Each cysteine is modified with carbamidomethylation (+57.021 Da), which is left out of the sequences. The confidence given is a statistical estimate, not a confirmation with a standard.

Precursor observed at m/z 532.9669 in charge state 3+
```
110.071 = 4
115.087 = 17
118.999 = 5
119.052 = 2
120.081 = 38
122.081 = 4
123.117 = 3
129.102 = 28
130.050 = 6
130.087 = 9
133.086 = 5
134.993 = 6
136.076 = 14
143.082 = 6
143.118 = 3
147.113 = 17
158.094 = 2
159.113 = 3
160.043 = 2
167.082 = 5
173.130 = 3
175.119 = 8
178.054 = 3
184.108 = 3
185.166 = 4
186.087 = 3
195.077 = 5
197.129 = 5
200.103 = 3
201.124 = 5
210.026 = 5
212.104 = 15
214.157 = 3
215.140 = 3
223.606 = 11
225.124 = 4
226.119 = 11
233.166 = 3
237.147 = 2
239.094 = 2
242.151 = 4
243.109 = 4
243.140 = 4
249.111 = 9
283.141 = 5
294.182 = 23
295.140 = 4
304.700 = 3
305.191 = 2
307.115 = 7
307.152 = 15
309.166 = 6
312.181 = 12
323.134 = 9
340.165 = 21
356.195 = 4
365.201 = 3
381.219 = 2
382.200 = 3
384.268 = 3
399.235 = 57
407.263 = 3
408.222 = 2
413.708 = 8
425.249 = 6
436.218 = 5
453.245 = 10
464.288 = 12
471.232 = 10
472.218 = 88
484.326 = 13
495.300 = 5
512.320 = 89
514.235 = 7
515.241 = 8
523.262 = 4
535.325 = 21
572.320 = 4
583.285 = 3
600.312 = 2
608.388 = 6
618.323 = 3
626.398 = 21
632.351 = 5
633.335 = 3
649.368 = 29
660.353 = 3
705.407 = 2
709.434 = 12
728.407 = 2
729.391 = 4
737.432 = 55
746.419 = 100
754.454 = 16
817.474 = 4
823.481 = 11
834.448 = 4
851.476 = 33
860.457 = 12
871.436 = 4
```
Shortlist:
  (+42.01)-SLRLPQNPNAGLFK 99%
Modifications: acetylation on the N-terminus
Formula: C72H117N21O20
Explained intensity: 61%
Bond coverage: 12 of 13
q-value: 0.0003
Protein match: T-complex protein 1 subunit theta (CCT8, P47079)
Protein positions: 2-15
Organism: Saccharomyces cerevisiae
Marked peaks:
| m/z | ion |
|---|---|
| 120.081 | imm F |
| 129.102 | y1-H2O |
| 130.050 | b1 |
| 130.087 | y1-NH3 |
| 147.113 | y1 |
| 158.094 | internal NA-CO |
| 184.108 | internal NP-CO |
| 186.087 | internal NA |
| 212.104 | internal NP |
| 215.140 | a2 |
| 225.124 | b2-H2O |
| 226.119 | internal PQ |
| 242.151 | internal AGL |
| 243.109 | internal QN |
| 283.141 | internal PNA |
| 294.182 | y2 |
| 305.191 | b5 2+ |
| 340.165 | internal PQN |
| 356.195 | internal NAGL |
| 365.201 | y7-NH3 2+ |
| 399.235 | b3 |
| 407.263 | y3 |
| 453.245 | internal LPQN |
| 464.288 | y4 |
| 484.326 | a4 |
| 512.320 | b4 |
| 535.325 | y5 |
| 600.312 | internal PNAGLF |
| 649.368 | y6 |
| 709.434 | a6 |
| 729.391 | y7-NH3 |
| 737.432 | b6 |
| 746.419 | y7 |
| 823.481 | a7 |
| 834.448 | b7-NH3 |
| 851.476 | b7 |
| 860.457 | y8 |

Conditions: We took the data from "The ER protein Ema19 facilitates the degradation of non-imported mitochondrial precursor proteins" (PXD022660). Species in the dataset: Chlamydomonas reinhardtii and Saccharomyces cerevisiae. The sample: material: cell lysate; medium: full medium with 2% glucose; extract: GFP-Trap co-immunoprecipitation, on-bead tryptic digest. Protease for the digest: trypsin. Acquisition instrument: Q Exactive HF. Fragment m/z values are singly charged equivalents where a charge could be assigned, and as recorded otherwise.